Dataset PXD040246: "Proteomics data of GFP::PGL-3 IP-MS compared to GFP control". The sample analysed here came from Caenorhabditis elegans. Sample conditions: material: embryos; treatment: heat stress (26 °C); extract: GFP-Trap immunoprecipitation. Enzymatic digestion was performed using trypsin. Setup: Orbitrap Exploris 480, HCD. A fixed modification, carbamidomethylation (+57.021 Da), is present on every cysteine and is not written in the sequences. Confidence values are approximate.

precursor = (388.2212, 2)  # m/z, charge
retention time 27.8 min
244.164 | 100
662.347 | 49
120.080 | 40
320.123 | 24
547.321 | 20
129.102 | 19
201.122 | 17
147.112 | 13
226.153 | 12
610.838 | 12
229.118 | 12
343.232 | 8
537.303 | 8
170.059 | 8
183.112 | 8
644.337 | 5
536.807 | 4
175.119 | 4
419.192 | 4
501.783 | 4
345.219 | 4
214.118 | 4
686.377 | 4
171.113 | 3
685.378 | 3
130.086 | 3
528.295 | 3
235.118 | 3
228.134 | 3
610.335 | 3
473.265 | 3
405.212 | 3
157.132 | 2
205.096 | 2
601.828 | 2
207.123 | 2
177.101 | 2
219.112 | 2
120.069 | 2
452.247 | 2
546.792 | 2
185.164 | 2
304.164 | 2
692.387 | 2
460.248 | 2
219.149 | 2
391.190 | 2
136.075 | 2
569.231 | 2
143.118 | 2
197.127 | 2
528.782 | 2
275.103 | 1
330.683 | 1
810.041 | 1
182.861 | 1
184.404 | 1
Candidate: IDGFVPK
Probability correct: 95%
Share of listed intensity explained: 74%
Cleavages seen: 5 of 6
From protein: Glutaredoxin 3 (glrx-3, H2KZJ5)
Position in protein: 89-95
Species: Caenorhabditis elegans
Precursor neutral mass: 774.428 Da
Order not fixed by the main ion series: G3-F4
What each peak is: 147.112 = y1; 244.164 = y2; 343.232 = y3; 547.321 = y5; 662.347 = y6; 229.118 = b2; 129.102 = y1-H2O; 130.086 = y1-NH3; 226.153 = y2-H2O; 644.337 = y6-H2O; 201.122 = a2; 177.101 = int GF-CO; 197.127 = int VP; 205.096 = int GF; 304.164 = int GFV; 320.123 = int DGF; 419.192 = int DGFV; 120.080 = imm F